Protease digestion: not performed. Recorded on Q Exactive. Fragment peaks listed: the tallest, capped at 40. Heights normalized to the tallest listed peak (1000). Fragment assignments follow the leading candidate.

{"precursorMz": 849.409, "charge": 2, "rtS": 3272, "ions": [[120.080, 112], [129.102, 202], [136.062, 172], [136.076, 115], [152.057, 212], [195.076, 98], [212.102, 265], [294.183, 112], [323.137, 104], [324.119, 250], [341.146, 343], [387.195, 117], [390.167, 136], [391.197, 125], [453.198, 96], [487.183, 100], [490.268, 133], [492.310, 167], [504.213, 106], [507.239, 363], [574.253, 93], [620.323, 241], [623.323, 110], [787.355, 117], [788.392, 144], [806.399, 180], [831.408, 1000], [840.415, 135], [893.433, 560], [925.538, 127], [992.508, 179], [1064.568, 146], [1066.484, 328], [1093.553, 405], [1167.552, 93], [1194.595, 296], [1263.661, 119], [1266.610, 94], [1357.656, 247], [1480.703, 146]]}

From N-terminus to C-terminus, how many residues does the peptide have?
Its length is 15 residues.

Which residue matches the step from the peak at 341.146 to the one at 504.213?
Taking the difference yields 163.067, in agreement with tyrosine (Y), residue mass 163.063.

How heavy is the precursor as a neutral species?
1696.803 Da, obtained as 2 × (m/z − 1.00728).

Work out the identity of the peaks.
immonium Y = 136.076 | b2-NH3 = 195.076 | b2 = 212.102 | b3-H2O = 323.137 | b3-NH3 = 324.119 | b3 = 341.146 | internal-PEY = 390.167 | b4-NH3 = 487.183 | b4 = 504.213 | y5 = 507.239 | y6 = 620.323 | b7-H2O = 787.355 | y7-H2O = 788.392 | y7 = 806.399 | y8 = 893.433 | y9 = 992.508 | y10 = 1093.553 | y11 = 1194.595 | y12 = 1357.656

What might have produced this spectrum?
1. NPEYTTVSWLKDGTS, confident

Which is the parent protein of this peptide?
B-cell receptor CD22 (CD22, P20273), residues 271 to 285.